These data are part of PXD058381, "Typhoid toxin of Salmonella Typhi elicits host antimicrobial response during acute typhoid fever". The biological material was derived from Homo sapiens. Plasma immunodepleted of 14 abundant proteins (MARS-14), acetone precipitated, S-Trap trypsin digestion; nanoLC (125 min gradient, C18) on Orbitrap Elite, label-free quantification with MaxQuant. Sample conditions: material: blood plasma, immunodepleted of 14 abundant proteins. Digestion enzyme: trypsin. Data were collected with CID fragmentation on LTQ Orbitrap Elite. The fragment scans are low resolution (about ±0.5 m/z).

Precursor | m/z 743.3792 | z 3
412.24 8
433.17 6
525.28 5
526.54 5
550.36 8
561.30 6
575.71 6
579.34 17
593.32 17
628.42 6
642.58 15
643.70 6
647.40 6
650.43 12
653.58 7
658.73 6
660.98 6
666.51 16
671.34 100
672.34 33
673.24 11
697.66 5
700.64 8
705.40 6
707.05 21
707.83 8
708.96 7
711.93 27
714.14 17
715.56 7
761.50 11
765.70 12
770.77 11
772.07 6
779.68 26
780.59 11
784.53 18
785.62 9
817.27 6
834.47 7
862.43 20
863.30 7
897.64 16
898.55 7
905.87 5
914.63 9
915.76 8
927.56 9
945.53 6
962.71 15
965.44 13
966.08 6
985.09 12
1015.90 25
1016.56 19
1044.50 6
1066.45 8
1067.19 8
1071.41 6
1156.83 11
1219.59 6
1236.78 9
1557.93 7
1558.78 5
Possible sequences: {"PTTTC[+57.0215]QQQKEELLPAQDIK": "99%"}
Modified residues: carbamidomethylation on C5
Chemical formula: C94H158N26O34S
Calculated monoisotopic mass: 2227.1154 Da
Mass error: +0.1 ppm
Cleavages seen: 10 of 18
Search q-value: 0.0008
Source protein: Complement factor B (CFB, P00751)
Protein positions: 611-629
Protein's organism: Homo sapiens
Cleavage: one end was not made by the enzyme
Order taken from the database: P1-T2, K9-E11, P14-D17, I18-K19
Marked peaks:
671.34	y6
672.34	y6 isotope
779.68	b13++
1015.90	y17++
784.53	y7
714.14	b12-H2O++
666.51	b11++
897.64	y8
642.58	y11++
965.44	y16++
985.09	b17++
761.50	y13-H2O++
770.77	y13++ or b13-H2O++
927.56	b16++ or b8-H2O
914.63	y15++
785.62	y7 isotope
1557.93	b13
834.47	y14++
898.55	y8 isotope
945.53	b8
817.27	b7
561.30	b5
1558.78	b13 isotope